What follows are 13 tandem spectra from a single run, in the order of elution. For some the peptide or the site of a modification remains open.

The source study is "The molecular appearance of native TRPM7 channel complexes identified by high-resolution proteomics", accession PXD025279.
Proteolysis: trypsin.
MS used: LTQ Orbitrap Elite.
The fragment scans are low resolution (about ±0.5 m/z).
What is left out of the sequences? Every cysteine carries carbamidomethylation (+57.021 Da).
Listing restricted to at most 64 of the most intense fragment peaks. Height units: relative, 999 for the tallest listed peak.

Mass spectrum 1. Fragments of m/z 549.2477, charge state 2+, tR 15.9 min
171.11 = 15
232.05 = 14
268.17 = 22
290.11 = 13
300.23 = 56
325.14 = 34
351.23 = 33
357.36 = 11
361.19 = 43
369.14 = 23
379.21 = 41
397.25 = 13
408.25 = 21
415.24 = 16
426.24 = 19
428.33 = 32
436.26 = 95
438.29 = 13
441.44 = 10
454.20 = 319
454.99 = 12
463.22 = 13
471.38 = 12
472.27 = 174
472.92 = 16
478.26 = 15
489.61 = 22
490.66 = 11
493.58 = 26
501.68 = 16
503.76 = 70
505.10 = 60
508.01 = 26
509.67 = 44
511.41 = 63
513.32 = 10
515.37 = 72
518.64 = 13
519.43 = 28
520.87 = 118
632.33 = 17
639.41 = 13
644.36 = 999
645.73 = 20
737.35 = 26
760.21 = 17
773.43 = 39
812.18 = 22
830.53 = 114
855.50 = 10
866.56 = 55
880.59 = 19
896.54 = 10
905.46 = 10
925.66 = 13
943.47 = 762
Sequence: GPP[+15.9949]GEPGEEGR
Conf.: 75%
Measured neutral mass: 1096.481 Da
Identified fragments:
361.19 → y3 +EGR
644.36 → y6 +PGE
773.43 → y7 +E
830.53 → y8 +G
943.47 → y9 +P[+15.9949]
520.87 → y10^2 +P
268.17 → b3 +GPP[+15.9949]
325.14 → b4 +G
454.20 → b5 +E
737.35 → b8 +PGE
866.56 → b9 +E
436.26 → b5-H2O
472.27 → y4-H2O or y9^2

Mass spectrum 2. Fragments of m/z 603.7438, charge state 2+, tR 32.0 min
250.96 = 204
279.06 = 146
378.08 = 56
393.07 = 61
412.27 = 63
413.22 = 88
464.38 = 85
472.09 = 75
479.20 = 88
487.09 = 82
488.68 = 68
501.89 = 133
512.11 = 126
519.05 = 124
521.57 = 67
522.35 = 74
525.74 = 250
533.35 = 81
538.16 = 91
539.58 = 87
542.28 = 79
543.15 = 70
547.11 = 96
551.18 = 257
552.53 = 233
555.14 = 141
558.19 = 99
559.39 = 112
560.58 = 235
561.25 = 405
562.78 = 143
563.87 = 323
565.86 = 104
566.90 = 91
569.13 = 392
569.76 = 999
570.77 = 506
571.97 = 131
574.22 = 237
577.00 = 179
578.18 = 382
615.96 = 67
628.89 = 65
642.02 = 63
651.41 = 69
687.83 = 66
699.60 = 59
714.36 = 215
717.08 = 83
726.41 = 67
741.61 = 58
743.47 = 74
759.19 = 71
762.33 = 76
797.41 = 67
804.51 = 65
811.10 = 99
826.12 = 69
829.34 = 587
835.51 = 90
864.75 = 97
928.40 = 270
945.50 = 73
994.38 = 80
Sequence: DYVDYSDSS[+27.9949]K
Conf.: 55%
Other possibilities: DYVDYSDS[+27.9949]SK, 30%; DYVDYS[+27.9949]DSSK, 5%
The fragments leave the site open.
Measured neutral mass: 1205.473 Da
Identified fragments (top candidate):
551.18 → y5
714.36 → y6 +Y
829.34 → y7 +D
928.40 → y8 +V
279.06 → b2 +DY
378.08 → b3 +V
945.50 → b8

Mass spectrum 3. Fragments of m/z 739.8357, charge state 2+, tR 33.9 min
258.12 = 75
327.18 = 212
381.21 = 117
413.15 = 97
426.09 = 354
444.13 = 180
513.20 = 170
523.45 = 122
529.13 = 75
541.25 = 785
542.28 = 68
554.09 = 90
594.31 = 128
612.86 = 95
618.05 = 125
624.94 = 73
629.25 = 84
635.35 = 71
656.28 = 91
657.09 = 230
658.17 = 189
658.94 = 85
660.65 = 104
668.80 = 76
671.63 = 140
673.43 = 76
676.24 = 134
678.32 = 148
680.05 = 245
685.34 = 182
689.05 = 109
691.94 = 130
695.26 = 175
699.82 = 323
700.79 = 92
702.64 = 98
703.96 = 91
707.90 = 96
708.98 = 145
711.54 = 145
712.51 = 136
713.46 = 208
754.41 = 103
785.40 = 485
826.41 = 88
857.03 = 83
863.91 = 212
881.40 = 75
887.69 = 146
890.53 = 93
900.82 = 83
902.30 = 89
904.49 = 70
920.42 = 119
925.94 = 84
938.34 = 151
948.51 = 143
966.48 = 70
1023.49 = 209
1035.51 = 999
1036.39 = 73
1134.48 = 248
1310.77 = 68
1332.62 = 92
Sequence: GDATVSYEDPPT[+27.9949]AK
Conf.: 55%
Measured neutral mass: 1477.657 Da
Identified fragments:
541.25 → y5
656.28 → y6 +D
785.40 → y7 +E
948.51 → y8 +Y
1035.51 → y9 +S
1134.48 → y10 +V
711.54 → y13^2 +DAT
938.34 → b9
1332.62 → b13
327.18 → b4-H2O
426.09 → b5-H2O
513.20 → b6-H2O
676.24 → b7-H2O
920.42 → b9-H2O
444.13 → b5 or y4
542.28 → y5 13C
1036.39 → y9 13C

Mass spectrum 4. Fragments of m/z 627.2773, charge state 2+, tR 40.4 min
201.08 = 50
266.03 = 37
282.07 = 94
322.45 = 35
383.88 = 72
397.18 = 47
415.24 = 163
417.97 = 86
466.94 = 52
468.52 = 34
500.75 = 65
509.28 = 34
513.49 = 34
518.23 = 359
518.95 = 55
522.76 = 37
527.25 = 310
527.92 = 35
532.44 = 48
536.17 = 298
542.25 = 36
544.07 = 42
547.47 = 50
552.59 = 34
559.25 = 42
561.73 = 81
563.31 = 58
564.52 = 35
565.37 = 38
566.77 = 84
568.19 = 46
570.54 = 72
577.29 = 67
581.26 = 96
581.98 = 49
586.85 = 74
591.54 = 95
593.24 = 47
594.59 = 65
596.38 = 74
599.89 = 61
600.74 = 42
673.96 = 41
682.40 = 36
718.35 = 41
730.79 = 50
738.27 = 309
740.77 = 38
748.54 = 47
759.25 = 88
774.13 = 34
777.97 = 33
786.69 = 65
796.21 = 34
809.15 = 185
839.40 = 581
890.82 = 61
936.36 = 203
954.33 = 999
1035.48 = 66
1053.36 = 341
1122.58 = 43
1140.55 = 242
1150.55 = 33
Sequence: none found
Measured neutral mass: 1252.540 Da

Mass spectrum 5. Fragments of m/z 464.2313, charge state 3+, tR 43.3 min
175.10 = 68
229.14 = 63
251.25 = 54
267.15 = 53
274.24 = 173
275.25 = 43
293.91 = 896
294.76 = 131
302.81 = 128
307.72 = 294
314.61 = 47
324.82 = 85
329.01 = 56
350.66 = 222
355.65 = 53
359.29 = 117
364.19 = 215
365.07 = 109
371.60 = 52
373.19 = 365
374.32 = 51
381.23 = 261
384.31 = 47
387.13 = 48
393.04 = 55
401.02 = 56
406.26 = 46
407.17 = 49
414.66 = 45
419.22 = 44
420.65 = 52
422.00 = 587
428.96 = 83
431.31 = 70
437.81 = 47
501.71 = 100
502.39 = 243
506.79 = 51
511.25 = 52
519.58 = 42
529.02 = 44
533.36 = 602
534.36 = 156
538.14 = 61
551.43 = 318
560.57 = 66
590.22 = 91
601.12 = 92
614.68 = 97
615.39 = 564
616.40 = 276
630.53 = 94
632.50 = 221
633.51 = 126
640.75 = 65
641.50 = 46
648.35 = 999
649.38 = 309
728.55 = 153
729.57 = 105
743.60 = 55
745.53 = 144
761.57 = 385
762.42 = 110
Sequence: CKGLGLLDNEDR as its M+1 isotope
Conf.: 99%
Mods: only the fixed ones
Molecular formula: C56H96N18O21S
Intensity explained: 35%
Measured neutral mass: 1389.672 Da (M+1 peak)
Identified fragments:
175.10 → y1 +R
419.22 → y3 +ED
533.36 → y4 +N
648.35 → y5 +D
324.82 → y5^2
761.57 → y6 +L
381.23 → y6^2
437.81 → y7^2 +L
615.39 → y11^2
534.36 → y4 13C
649.38 → y5 13C
762.42 → y6 13C

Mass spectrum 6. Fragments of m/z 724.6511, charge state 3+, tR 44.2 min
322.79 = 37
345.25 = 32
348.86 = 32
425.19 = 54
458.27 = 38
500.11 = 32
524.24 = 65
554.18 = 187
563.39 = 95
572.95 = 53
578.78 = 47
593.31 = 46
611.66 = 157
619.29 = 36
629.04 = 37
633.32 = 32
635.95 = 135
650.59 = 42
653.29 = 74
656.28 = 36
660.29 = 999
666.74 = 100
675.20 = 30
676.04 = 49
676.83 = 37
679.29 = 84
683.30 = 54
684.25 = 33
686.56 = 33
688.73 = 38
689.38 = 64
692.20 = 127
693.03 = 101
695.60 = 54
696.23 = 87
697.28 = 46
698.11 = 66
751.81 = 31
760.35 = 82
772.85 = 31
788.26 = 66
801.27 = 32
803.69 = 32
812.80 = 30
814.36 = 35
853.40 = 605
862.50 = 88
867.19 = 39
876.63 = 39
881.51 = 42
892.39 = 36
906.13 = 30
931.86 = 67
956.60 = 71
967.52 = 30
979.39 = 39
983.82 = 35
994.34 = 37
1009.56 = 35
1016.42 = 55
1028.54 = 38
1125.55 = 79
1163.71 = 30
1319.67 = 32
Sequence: TS[+27.9949]QNSELNNM[+15.9949]QDLVEDYK
Conf.: 15%
Other possibilities: [+27.9949]-TSQNSELNNM[+15.9949]QDLVEDYK, 10%; T[+27.9949]SQNSELNNM[+15.9949]QDLVEDYK, 10%
The fragments leave the site open.
Measured neutral mass: 2170.931 Da
Identified fragments (top candidate):
425.19 → y3 +DYK
554.18 → y4 +E
653.29 → y5 +V
881.51 → y7 +DL
1009.56 → y8 +Q
578.78 → y9^2 +M[+15.9949]
635.95 → y10^2 +N
345.25 → b3 +TS[+27.9949]Q
675.20 → b6 +NSE
788.26 → b7 +L
1016.42 → b9 +NN
931.86 → b16^2
760.35 → b13^2 or a7

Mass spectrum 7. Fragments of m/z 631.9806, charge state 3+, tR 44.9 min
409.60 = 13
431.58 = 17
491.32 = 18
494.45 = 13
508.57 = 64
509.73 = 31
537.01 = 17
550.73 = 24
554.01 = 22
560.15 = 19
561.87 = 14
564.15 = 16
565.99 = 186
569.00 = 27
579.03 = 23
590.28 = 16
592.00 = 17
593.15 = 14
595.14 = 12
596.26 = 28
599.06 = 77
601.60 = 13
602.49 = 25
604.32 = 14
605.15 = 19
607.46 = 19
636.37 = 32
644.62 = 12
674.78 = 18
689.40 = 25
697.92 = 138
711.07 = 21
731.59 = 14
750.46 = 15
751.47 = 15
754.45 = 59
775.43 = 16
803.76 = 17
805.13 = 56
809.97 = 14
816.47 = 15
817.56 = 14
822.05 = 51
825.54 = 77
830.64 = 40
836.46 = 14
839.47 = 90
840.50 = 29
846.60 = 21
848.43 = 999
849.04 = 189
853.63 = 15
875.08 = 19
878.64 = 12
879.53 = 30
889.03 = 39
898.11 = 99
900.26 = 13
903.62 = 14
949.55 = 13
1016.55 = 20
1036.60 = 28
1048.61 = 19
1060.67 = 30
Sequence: VVSTLHIQHQDWMS[+27.9949]GK
Conf.: 80%
Measured neutral mass: 1892.920 Da
Identified fragments:
636.37 → y5
879.53 → y7 +QD
1016.55 → y8 +H
697.92 → y11^2 +HIQ
754.45 → y12^2 +L
805.13 → y13^2 +T
848.43 → y14^2 +S
565.99 → y14^3
898.11 → y15^2 +V
839.47 → y14-H2O^2

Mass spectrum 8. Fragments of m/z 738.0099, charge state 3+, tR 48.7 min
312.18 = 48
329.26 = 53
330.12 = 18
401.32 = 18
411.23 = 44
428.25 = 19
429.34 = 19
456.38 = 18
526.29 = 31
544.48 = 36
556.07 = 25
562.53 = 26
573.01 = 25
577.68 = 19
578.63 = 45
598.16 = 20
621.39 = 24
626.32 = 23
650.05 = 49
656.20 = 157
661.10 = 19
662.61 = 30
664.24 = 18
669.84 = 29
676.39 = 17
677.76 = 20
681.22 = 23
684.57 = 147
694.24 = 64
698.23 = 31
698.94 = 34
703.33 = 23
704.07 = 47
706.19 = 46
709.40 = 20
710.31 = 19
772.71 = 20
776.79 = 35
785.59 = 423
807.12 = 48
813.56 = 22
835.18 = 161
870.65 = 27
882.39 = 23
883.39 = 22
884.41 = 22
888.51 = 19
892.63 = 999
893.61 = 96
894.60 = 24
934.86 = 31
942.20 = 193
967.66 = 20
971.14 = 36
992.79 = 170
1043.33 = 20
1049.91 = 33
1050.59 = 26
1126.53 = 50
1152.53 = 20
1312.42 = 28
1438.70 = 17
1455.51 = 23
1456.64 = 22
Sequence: LDTVDVDSPDLT[+27.9949]STCHVPGR
Conf.: 30%
Other possibilities: LDTVDVDSPDLTS[+27.9949]TCHVPGR, 30%; LDTVDVDSPDLTST[+27.9949]CHVPGR, 20%; LDTVDVDS[+27.9949]PDLTSTCHVPGR, 10%
The fragments leave the site open.
Measured neutral mass: 2211.008 Da
Identified fragments (top candidate):
329.26 → y3 +PGR
578.63 → y10^2
684.57 → y12^2 +PD
785.59 → y14^2 +DS
835.18 → y15^2 +V
892.63 → y16^2 +D
942.20 → y17^2 +V
992.79 → y18^2 +T
544.48 → b5
656.20 → y18-H2O^3
526.29 → b5-H2O

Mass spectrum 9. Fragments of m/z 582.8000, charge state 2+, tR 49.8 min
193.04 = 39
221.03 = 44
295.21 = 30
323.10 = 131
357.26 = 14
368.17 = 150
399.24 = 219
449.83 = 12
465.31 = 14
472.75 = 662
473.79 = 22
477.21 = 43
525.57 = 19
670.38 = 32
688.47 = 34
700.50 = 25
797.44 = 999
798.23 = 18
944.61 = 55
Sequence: GYFPEPVT[+27.9949]VK
Conf.: 35%
Measured neutral mass: 1163.585 Da
Identified fragments:
700.50 → y6
797.44 → y7 +P
399.24 → y7^2
944.61 → y8 +F
472.75 → y8^2
221.03 → b2 +GY
368.17 → b3 +F
465.31 → b4 +P
357.26 → y3-H2O
193.04 → a2

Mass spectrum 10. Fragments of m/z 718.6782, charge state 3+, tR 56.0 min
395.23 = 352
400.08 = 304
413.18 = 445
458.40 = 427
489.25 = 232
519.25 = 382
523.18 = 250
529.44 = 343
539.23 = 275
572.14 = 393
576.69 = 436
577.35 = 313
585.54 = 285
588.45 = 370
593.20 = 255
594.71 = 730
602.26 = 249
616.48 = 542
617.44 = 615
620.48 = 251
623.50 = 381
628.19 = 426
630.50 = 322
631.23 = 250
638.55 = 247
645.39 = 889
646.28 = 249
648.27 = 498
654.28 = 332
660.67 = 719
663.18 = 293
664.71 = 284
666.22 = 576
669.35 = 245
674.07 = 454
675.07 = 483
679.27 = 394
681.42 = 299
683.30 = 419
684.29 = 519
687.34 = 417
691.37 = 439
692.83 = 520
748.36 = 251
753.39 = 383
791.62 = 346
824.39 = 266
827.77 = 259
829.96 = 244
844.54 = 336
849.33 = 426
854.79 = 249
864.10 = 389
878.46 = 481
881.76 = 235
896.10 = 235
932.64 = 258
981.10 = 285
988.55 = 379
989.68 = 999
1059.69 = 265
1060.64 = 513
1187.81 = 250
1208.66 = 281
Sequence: none found
Measured neutral mass: 2153.013 Da

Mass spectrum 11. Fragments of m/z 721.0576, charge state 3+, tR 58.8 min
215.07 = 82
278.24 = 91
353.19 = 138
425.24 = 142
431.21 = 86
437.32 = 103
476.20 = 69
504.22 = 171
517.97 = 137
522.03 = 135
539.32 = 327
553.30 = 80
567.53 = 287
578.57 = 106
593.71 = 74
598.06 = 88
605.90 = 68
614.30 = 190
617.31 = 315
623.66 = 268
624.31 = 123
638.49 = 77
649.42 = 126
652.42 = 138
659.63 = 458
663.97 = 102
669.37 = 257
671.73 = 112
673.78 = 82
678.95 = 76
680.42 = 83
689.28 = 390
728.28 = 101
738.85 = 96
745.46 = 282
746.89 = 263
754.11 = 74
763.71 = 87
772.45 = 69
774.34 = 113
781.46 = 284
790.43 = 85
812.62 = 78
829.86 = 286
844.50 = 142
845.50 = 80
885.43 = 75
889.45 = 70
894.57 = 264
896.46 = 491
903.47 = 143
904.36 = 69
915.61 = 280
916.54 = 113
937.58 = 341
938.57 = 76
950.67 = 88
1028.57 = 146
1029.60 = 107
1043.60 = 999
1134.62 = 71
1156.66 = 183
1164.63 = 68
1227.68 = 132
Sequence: LGGLT[+27.9949]QAPGNPVLAVQINQDK
Conf.: 30%
Measured neutral mass: 2160.151 Da
Identified fragments:
504.22 → y4
617.31 → y5 +I
745.46 → y6 +Q
844.50 → y7 +V
915.61 → y8 +A
1028.57 → y9 +L
746.89 → y14^2
669.37 → b7
937.58 → b10 +PGN
517.97 → b11^2 +P
567.53 → b12^2 +V
659.63 → b14^2 +LA
950.67 → b19^2
652.42 → b7-NH3
845.50 → y7 13C
916.54 → y8 13C
938.57 → b10 13C
1029.60 → y9 13C

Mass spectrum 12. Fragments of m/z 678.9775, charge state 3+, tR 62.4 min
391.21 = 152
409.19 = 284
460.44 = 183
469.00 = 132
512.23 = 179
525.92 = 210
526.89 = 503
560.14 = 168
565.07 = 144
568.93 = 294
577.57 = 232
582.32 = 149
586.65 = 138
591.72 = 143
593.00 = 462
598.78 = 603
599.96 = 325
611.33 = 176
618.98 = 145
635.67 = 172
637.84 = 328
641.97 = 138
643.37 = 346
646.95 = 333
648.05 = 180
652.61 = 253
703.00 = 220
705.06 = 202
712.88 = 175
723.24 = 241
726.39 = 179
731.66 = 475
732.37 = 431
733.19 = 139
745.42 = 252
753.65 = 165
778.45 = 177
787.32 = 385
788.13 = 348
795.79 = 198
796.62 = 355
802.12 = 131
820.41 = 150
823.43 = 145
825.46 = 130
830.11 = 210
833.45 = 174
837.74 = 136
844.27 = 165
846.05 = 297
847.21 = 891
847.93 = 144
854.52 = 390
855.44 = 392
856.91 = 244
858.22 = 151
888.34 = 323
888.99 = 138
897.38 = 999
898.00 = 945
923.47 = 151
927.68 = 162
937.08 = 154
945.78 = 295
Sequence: unknown
Measured neutral mass: 2033.911 Da

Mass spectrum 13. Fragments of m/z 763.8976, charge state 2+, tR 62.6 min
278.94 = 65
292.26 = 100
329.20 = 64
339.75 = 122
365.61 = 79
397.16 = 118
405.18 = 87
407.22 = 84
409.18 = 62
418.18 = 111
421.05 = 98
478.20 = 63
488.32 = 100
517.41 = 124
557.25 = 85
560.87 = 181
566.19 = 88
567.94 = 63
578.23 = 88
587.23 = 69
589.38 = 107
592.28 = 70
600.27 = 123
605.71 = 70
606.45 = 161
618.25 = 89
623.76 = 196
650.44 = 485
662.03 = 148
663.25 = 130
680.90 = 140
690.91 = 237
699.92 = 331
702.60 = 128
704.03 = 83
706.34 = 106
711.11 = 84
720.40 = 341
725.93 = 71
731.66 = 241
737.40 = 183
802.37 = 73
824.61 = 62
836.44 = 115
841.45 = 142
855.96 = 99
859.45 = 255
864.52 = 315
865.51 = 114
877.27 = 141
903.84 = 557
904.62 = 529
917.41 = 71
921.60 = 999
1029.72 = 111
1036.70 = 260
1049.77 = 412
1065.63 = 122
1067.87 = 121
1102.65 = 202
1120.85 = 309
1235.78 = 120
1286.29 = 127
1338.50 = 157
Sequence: GAYDAQGTLS[+27.9949]KIFK
Conf.: 85%
Mods: formylation on S10
Molecular formula: C69H107N17O22
Intensity explained: 45%
Measured neutral mass: 1525.781 Da
Identified fragments:
650.44 → y5
864.52 → y7 +TL
921.60 → y8 +G
1049.77 → y9 +Q
1120.85 → y10 +A
1235.78 → y11 +D
699.92 → y12^2 +Y
292.26 → b3 +GAY
478.20 → b5 +DA
606.45 → b6 +Q
877.27 → b9 +GTL
517.41 → y4-H2O
589.38 → b6-NH3
859.45 → b9-H2O
578.23 → a6
407.22 → b4 or y3
560.87 → y10^2 or b11^2
690.91 → b13^2 or y12-H2O^2
1102.65 → b11-H2O or y10-H2O
865.51 → y7 13C